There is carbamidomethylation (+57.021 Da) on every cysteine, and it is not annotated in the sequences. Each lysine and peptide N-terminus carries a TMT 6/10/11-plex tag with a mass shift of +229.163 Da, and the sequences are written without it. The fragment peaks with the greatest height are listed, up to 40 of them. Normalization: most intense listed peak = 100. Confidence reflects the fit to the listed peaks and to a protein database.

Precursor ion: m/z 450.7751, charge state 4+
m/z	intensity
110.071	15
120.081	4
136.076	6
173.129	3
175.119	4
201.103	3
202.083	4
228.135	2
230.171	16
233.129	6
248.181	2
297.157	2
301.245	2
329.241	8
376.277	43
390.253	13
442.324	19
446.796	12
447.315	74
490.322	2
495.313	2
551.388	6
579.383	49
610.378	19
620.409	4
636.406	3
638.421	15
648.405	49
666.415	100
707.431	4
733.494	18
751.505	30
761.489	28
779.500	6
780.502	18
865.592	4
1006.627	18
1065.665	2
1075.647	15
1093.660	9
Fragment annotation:
* 376.28 = y1 +K
* 447.32 = y2 +A
* 610.38 = y3 +Y
* 707.43 = y4 +P
* 329.24 = b1 +V
* 442.32 = b2 +I
* 579.38 = b3 +H
* 666.42 = b4 +S
* 779.50 = b5 +I
* 390.25 = b5^2
* 446.80 = b6^2 +L
* 1006.63 = b7 +N
* 1093.66 = b8 +S
* 648.41 = b4-18
* 761.49 = b5-18
* 1075.65 = b8-18
* 301.25 = a1
* 551.39 = a3
* 638.42 = a4
* 751.51 = a5
* 1065.67 = a8
* 202.08 = internal NS
* 228.14 = internal LN
* 110.07 = imm(H)
* 136.08 = imm(Y)
* 230.17 = intact tag
Match: VIHSILNSPYAK
Probability: 0.99
Next best: nothing close
Mods: only the fixed ones | Chemical formula: C78[13C]8H140N18[15N]2O21 | Theoretical neutral mass: 1799.0711 Da | Precursor error: +0.1 ppm | Matched intensity: 88% | Bond coverage: 11 of 11 | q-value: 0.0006 | Order not fixed by the main ion series: none

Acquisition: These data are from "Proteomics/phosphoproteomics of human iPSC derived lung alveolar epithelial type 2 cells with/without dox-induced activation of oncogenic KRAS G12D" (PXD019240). Taxonomy: Homo sapiens. Recorded for this sample: strain: iPSC line with NKX2-1 GFP and SFTPC tdTomato reporters; material: iPSC-derived alveolar epithelial type 2 cells; genotype: doxycycline-inducible KRAS G12D in AAVS1; extract: whole proteome; tmt mix: doxycycline vs vehicle. enzyme=trypsin. Spectra from Q Exactive HF-X. Where isotope peaks gave a fragment's charge, it was converted to its singly charged m/z.